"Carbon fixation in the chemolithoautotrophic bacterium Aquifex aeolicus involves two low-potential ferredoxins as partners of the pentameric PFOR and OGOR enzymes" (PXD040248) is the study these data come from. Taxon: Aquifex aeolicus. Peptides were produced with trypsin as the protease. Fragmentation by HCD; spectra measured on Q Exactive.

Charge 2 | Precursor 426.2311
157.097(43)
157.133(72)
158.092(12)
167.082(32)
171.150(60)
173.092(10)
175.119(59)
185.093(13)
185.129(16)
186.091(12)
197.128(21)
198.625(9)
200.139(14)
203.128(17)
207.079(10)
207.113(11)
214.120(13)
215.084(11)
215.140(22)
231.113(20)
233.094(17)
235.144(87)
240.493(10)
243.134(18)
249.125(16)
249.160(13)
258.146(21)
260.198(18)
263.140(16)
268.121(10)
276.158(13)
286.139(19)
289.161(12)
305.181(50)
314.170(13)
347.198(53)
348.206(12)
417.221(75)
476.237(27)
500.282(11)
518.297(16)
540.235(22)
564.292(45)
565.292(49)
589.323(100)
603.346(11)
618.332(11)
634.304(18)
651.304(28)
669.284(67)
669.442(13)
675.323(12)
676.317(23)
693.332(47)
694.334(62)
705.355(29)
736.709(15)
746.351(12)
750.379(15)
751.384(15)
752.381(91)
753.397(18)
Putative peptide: VYLEAEK
Reliability: confident, 99%
Could also be: none
Backbone bonds with an ion: 6 of 6; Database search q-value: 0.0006; Species: Aquifex aeolicus; Measured neutral mass: 850.448 Da
Fragment assignments: 235.14 a(2), 258.15 y(2)-H2O, 263.14 b(2), 276.16 y(2), 314.17 LEA internal, 347.20 y(3), 417.22 p-H2O^2+, 476.24 y(4), 589.32 y(5), 705.36 b(6), 752.38 y(6)